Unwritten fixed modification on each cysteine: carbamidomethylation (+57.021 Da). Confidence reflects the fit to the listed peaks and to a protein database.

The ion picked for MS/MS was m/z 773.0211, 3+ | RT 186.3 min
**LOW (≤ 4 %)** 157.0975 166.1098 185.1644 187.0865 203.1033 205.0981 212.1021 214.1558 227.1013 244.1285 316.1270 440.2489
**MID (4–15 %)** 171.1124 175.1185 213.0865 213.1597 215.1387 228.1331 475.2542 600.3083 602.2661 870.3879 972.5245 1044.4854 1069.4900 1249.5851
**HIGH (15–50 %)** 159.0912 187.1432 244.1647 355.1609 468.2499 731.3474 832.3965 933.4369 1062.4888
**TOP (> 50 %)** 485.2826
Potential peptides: {"GLGEMNPEQLWETTMDPNVR": 0.99}
PTMs: none
Precursor error: -4.3 ppm
Share of listed intensity explained: 73%
Peaks accounted for:
175.1185: y1
485.2826: y4
600.3083: y5
731.3474: y6
832.3965: y7
933.4369: y8
1062.4888: y9
171.1124: b2
228.1331: b3
602.2661: b6
1069.4900: b10
468.2499: y4-NH3
1044.4854: y9-H2O
203.1033: TT internal
212.1021: NP internal
213.0865: DP internal
227.1013: PE internal
316.1270: WE internal
355.1609: PEQ internal
159.0912: Imm-W

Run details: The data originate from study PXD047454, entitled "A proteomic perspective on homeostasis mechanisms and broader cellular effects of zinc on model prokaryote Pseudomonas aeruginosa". The sample was sourced from Pseudomonas aeruginosa PAO1. Experimental condition: material: cells; medium: M9 minimal medium; time: 16 h (mid-log phase). For digestion, trypsin was used. These spectra were measured on Q Exactive.